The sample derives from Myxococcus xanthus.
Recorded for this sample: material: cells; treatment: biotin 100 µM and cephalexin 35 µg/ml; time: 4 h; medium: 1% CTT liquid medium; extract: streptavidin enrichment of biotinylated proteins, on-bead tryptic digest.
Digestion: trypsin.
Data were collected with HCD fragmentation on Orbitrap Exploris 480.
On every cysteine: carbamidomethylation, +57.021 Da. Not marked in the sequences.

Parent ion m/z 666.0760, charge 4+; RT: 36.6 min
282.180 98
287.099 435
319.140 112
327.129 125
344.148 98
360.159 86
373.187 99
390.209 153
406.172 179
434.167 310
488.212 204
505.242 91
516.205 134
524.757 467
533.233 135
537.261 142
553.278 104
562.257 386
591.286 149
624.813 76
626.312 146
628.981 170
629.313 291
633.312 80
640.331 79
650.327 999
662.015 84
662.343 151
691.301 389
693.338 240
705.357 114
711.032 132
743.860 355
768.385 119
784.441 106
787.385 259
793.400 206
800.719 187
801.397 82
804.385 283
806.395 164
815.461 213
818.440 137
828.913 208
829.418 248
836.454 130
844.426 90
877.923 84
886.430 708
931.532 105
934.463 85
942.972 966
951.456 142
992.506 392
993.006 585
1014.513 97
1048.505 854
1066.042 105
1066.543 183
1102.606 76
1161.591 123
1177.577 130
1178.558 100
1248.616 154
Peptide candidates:
  MIDGNFVIDAVTHAYNLHPTNYR	0.99
PTMs: none
Chemical formula: C119H177N33O35S
Cleavages seen: 16 of 22
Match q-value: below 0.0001
Stretches of unproven order: M1-I2, G4-N5, N16-L17, T20-R23
Peaks accounted for:
553.278  y4
650.327  y5 +P
787.385  y6 +H
1014.513  y8 +NL
1177.577  y9 +Y
1248.616  y10 +A
624.813  y10^2
693.338  y11^2 +H
743.860  y12^2 +T
793.400  y13^2 +V
828.913  y14^2 +A
886.430  y15^2 +D
591.286  y15^3
942.972  y16^2 +I
628.981  y16^3
992.506  y17^2 +V
662.015  y17^3
1066.042  y18^2 +F
711.032  y18^3
806.395  y21^3 +DGN
360.159  b3 +MID
877.923  y15-NH3^2
934.463  y16-NH3^2
287.099  DGN internal
319.140  GNF internal
434.167  DGNF internal
629.313  y16^3 13C
829.418  y14^2 13C
993.006  y17^2 13C
1066.543  y18^2 13C
Likely interfering peptide: LSVPDNPIIPFIEGDGTGR, 3+, precursor 666.35. Ions: y4 390.209, y6 562.257, b6 626.312, y7 691.301, y8 804.385, b8 836.454, y9 951.456, y10 1048.505, y11 1161.591